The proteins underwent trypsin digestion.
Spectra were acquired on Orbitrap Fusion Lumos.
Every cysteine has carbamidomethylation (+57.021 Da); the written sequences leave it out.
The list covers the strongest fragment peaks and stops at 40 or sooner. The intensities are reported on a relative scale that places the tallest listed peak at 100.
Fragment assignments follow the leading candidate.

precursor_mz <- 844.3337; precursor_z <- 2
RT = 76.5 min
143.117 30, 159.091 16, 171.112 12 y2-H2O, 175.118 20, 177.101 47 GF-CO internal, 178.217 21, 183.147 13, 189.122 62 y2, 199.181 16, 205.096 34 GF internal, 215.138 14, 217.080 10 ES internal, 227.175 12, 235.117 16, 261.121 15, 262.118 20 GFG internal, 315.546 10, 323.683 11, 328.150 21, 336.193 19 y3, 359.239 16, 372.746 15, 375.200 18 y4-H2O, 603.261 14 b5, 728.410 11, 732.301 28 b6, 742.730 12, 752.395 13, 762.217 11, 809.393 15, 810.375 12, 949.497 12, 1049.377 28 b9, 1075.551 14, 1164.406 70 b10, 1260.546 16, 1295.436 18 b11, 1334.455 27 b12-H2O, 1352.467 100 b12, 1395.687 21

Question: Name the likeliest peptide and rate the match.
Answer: KEESEESDDDMGFGL [0.99]

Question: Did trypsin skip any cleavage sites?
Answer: Total missed: 1 (after K1).

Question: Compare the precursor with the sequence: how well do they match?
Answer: The mass error is -2.3 ppm, as the calculated m/z is 844.3356.

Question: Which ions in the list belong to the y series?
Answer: y2 and y3.